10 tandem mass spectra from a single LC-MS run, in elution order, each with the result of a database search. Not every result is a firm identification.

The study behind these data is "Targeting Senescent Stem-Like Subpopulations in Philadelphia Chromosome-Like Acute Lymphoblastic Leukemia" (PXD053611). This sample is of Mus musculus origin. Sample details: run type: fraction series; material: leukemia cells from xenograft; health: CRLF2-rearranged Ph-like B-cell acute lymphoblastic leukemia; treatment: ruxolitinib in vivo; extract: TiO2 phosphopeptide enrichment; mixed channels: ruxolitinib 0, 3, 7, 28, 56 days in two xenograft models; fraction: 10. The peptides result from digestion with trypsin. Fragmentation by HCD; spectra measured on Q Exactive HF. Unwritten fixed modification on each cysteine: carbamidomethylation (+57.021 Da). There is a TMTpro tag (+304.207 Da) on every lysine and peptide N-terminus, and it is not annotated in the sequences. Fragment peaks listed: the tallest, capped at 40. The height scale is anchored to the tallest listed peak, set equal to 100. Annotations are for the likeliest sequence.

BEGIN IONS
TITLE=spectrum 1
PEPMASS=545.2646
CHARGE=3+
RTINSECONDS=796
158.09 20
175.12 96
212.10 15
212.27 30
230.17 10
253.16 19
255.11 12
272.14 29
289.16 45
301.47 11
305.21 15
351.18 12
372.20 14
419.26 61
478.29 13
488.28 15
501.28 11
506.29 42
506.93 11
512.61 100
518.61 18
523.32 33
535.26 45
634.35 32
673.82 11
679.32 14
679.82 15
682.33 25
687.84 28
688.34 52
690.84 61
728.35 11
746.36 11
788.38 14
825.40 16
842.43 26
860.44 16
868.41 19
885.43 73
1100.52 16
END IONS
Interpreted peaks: 175.12 -> y1, 289.16 -> y2, 419.26 -> b1, 506.29 -> b2, 634.35 -> b3, 501.28 -> b6++, 158.09 -> y1-NH3, 272.14 -> y2-NH3, 372.20 -> y3-H3PO4, 535.26 -> y4-H3PO4, 488.28 -> b2-H2O, 478.29 -> a2, 512.61 -> prec-H3PO4+++, 212.10 -> internal PN, 305.21 -> intact tag
Call: NSQPNRYT[+79.9663]NR
Confidence: very strong
Calculated monoisotopic mass: 1632.7694 Da
Precursor error: +1.6 ppm
Species: Mus musculus

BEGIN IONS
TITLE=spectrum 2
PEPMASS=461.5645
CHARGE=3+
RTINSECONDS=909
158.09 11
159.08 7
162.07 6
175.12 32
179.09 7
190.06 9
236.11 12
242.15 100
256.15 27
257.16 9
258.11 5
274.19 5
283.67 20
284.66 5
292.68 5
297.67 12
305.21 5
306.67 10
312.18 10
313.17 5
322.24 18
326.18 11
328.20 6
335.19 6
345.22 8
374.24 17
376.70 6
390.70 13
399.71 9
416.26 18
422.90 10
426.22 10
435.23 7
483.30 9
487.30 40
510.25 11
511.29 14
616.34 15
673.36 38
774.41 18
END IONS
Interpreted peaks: 175.12 -> y1, 274.19 -> y2, 345.22 -> y3, 416.26 -> y4, 487.30 -> y5, 616.34 -> y6, 673.36 -> y7, 774.41 -> y8, 158.09 -> y1-NH3, 257.16 -> y2-NH3, 328.20 -> y3-NH3, 511.29 -> b2-H3PO4, 256.15 -> b2-H3PO4++, 306.67 -> b3-H3PO4++, 335.19 -> b4-H3PO4++, 399.71 -> b5-H3PO4++, 435.23 -> b6-H3PO4++, 159.08 -> internal TG, 258.11 -> internal GEA, 305.21 -> intact tag
Call: S[+79.9663]HTGEAAAVR
Confidence: very strong
Calculated monoisotopic mass: 1381.6676 Da
Precursor error: +3.0 ppm
Species: Mus musculus

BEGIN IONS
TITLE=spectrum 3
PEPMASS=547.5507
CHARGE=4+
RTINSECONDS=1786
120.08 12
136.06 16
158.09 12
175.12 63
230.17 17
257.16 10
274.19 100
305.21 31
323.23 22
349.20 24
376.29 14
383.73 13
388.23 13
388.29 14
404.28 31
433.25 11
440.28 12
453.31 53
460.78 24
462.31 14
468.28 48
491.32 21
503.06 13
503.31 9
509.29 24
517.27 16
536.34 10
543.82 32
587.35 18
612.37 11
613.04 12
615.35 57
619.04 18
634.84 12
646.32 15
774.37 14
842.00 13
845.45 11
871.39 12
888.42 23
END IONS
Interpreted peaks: 175.12 -> y1, 460.78 -> y5++, 404.28 -> b1, 158.09 -> y1-NH3, 543.82 -> y7-H3PO4++, 453.31 -> b3-H3PO4++, 376.29 -> a1, 305.21 -> intact tag
Call: VKS[+79.9663]PS[+79.9663]PKSER
Confidence: strong
Calculated monoisotopic mass: 2186.1683 Da
Precursor error: +2.5 ppm
Species: Mus musculus

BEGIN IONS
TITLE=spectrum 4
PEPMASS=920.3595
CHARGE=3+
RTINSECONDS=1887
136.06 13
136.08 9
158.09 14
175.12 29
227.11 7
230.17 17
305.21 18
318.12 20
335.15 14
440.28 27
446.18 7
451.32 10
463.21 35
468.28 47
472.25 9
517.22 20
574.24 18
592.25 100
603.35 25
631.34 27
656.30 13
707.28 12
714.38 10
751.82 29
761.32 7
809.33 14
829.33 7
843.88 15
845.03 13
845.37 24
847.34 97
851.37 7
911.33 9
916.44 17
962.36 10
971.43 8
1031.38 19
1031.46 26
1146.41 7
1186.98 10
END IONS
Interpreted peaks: 175.12 -> y1, 335.15 -> y2, 463.21 -> y3, 592.25 -> y4, 707.28 -> y5, 911.33 -> y7, 1146.41 -> y18++, 468.28 -> b1, 631.34 -> b2, 158.09 -> y1-NH3, 318.12 -> y2-NH3, 446.18 -> y3-NH3, 574.24 -> y4-H2O, 847.34 -> y7-CH4SO, 962.36 -> y8-CH4SO, 714.38 -> b3-CH4SO, 440.28 -> a1, 603.35 -> a2, 472.25 -> internal DISR, 136.08 -> immonium Y, 305.21 -> intact tag
Call: YYM[+15.9949]S[+79.9663]DDISRDSDGM[+15.9949]DEQCR
Confidence: moderate
Other candidates: YYM[+15.9949]SDDISRDS[+79.9663]DGM[+15.9949]DEQCR, very weak; YYM[+15.9949]SDDIS[+79.9663]RDSDGM[+15.9949]DEQCR, very weak
Species: Mus musculus

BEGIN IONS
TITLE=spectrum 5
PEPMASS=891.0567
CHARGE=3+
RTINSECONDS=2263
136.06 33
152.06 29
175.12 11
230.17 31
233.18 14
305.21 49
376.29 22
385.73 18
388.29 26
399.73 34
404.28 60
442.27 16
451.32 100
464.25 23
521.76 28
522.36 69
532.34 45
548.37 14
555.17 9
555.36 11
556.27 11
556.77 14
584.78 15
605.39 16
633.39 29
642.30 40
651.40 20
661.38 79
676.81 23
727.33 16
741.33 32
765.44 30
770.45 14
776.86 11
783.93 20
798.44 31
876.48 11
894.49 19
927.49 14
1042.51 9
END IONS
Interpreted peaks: 451.32 -> y1, 442.27 -> b1, 555.36 -> b2, 798.44 -> b4, 399.73 -> b4++, 770.45 -> a4, 305.21 -> intact tag
Call: HLDQIM[+15.9949]MCS[+79.9663]MY[+79.9663]GICK
Confidence: very weak
Other candidates: HLDQIMM[+15.9949]CS[+79.9663]MY[+79.9663]GICK, very weak; HLDQIMMCS[+79.9663]M[+15.9949]Y[+79.9663]GICK, very weak
Species: Mus musculus

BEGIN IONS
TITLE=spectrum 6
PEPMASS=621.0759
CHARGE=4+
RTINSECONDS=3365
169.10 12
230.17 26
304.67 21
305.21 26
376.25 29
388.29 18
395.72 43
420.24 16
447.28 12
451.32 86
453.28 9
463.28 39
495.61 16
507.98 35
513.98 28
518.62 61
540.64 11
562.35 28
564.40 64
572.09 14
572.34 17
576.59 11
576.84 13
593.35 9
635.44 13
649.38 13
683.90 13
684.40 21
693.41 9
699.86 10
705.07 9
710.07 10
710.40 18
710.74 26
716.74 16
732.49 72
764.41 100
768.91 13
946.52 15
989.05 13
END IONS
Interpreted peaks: 451.32 -> y1, 564.40 -> y2, 635.44 -> y3, 732.49 -> y4, 376.25 -> b1, 463.28 -> b2, 562.35 -> b3, 649.38 -> b4, 764.41 -> b5, 946.52 -> b7-H3PO4, 169.10 -> internal PA, 305.21 -> intact tag
Call: ASVSDLS[+79.9663]PRERS[+79.9663]PALK
Confidence: very strong
Calculated monoisotopic mass: 2480.2687 Da
Precursor error: +2.4 ppm
Species: Mus musculus

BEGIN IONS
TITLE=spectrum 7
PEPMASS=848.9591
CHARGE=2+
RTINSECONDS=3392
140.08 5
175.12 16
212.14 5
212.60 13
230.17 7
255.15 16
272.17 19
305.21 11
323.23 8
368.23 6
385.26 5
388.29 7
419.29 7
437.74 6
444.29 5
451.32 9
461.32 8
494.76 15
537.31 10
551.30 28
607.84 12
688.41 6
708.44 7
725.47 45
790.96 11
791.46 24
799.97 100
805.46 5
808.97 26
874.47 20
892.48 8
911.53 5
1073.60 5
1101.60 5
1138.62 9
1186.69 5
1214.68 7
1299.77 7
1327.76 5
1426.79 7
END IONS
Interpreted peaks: 175.12 -> y1, 272.17 -> y2, 385.26 -> y3, 725.47 -> y6, 911.53 -> y8, 461.32 -> b1, 255.15 -> y2-NH3, 368.23 -> y3-NH3, 708.44 -> y6-NH3, 1138.62 -> y11-H3PO4, 688.41 -> b4-H3PO4, 874.47 -> b6-H3PO4, 437.74 -> b6-H3PO4++, 494.76 -> b7-H3PO4++, 1101.60 -> b8-H3PO4, 551.30 -> b8-H3PO4++, 1214.68 -> b9-H3PO4, 607.84 -> b9-H3PO4++, 1327.76 -> b10-H3PO4, 799.97 -> prec-H3PO4++, 305.21 -> intact tag
Call: RSAS[+79.9663]ADNLILPR
Confidence: moderate
Other candidates: RS[+79.9663]ASADNLILPR, very weak
Species: Mus musculus

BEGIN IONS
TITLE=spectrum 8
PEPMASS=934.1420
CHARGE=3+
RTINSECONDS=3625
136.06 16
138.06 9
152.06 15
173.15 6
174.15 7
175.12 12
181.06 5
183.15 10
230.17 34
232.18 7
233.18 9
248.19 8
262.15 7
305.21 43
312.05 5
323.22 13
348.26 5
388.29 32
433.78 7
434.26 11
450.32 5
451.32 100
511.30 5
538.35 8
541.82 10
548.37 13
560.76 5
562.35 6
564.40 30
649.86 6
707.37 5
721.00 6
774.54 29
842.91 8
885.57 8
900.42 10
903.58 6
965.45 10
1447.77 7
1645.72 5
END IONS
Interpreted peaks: 451.32 -> y1, 564.40 -> y2, 774.54 -> y4, 903.58 -> y5, 433.78 -> b2++, 541.82 -> b4++, 649.86 -> b6++, 707.37 -> b7++, 885.57 -> y5-H2O, 842.91 -> b10-H3PO4++, 900.42 -> b11-H3PO4++, 305.21 -> intact tag
Call: KESESEDSS[+79.9663]DDEPLIK
Confidence: weak
Other candidates: KESESEDS[+79.9663]SDDEPLIK, weak
Species: Mus musculus

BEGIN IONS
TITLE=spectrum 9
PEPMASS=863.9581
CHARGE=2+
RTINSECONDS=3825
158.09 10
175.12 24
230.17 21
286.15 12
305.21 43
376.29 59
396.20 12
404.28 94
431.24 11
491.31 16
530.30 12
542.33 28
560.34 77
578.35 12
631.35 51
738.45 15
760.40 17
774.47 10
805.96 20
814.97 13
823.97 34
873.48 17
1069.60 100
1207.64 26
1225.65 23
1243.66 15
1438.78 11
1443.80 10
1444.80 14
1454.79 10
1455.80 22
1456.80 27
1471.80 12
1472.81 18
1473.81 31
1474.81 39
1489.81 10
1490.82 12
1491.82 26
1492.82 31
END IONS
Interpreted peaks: 175.12 -> y1, 431.24 -> y3, 530.30 -> y4, 631.35 -> y5, 760.40 -> y6, 873.48 -> y7, 1069.60 -> y9, 404.28 -> b1, 491.31 -> b2, 158.09 -> y1-NH3, 286.15 -> y2-NH3, 1225.65 -> y11-H3PO4, 560.34 -> b3-H3PO4, 376.29 -> a1, 814.97 -> prec-H3PO4++, 305.21 -> intact tag
Call: VSS[+79.9663]PVLETVQQR
Confidence: very strong
Calculated monoisotopic mass: 1725.8987 Da
Precursor error: +1.7 ppm
Species: Mus musculus

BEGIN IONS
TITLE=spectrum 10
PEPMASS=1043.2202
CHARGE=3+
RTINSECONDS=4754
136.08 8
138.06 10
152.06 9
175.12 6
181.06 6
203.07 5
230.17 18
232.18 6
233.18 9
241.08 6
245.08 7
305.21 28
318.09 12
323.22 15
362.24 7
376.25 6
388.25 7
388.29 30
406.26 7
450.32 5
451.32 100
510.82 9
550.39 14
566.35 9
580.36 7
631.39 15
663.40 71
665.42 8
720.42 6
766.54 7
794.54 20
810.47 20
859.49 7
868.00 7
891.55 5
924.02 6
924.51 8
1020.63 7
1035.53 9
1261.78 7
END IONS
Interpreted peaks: 451.32 -> y1, 580.36 -> y2, 362.24 -> b1, 794.54 -> b2, 1020.63 -> b4, 510.82 -> b4++, 1261.78 -> b6, 631.39 -> b6++, 766.54 -> a2, 305.21 -> intact tag
Call: GKPELQSS[+79.9663]ASQQM[+15.9949]LNFPEK
Confidence: very weak
Other candidates: GKPELQSSAS[+79.9663]QQM[+15.9949]LNFPEK, very weak; GKPELQS[+79.9663]SASQQM[+15.9949]LNFPEK, very weak
Species: Mus musculus